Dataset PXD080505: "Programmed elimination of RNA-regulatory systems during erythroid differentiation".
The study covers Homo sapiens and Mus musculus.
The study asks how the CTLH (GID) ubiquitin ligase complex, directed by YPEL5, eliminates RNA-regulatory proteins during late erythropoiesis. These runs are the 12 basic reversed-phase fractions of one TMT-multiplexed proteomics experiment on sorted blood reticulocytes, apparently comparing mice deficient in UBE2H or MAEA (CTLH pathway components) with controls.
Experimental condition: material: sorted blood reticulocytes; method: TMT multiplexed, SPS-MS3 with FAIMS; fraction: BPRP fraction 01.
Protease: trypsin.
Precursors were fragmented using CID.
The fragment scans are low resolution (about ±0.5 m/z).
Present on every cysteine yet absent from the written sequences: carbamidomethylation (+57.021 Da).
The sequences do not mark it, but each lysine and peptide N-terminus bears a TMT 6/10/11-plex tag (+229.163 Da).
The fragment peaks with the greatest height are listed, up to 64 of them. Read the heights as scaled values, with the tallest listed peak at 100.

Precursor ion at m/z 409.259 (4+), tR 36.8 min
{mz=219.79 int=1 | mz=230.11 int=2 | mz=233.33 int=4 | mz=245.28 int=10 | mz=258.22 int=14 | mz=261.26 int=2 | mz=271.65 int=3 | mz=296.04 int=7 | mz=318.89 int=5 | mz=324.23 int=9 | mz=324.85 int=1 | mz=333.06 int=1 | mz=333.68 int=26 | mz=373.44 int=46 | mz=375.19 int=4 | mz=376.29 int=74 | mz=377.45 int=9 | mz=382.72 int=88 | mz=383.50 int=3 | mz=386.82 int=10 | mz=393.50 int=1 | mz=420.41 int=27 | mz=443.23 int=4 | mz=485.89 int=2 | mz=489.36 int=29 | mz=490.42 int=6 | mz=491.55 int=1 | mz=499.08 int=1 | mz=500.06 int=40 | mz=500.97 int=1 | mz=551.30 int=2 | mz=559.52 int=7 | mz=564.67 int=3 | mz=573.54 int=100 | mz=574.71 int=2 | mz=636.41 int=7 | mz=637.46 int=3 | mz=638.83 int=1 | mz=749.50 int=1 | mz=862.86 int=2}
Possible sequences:
* RRDDLLFLK	almost certain
Formula: C69[13C]8H130N18[15N]2O18 | Backbone bonds with an ion: 6 of 8 | Source protein: E3 ubiquitin-protein ligase RNF213 (Rnf213, E9Q555) | Position in protein: 1120-1128 | Protein's organism: Mus musculus
Peak assignments:
{mz=219.79 int=1 ? | mz=230.11 int=2 ? | mz=233.33 int=4 ? | mz=245.28 int=10 y2++ | mz=258.22 int=14 b4+++ | mz=261.26 int=2 ? | mz=271.65 int=3 b2++ | mz=296.04 int=7 b5+++ | mz=318.89 int=5 y3++ | mz=324.23 int=9 ? | mz=324.85 int=1 ? | mz=333.06 int=1 ? | mz=333.68 int=26 b6+++ | mz=373.44 int=46 ? | mz=375.19 int=4 y4++ | mz=376.29 int=74 y1 | mz=377.45 int=9 y1 M+1 | mz=382.72 int=88 b7+++ | mz=383.50 int=3 ? | mz=386.82 int=10 b4++ | mz=393.50 int=1 ? | mz=420.41 int=27 b8+++ | mz=443.23 int=4 b5++ | mz=485.89 int=2 ? | mz=489.36 int=29 y2 | mz=490.42 int=6 y2 M+1 | mz=491.55 int=1 ? | mz=499.08 int=1 ? | mz=500.06 int=40 b6++ | mz=500.97 int=1 ? | mz=551.30 int=2 ? | mz=559.52 int=7 ? | mz=564.67 int=3 ? | mz=573.54 int=100 b7++ | mz=574.71 int=2 ? | mz=636.41 int=7 y3 | mz=637.46 int=3 y3 M+1 | mz=638.83 int=1 ? | mz=749.50 int=1 y4 | mz=862.86 int=2 ?}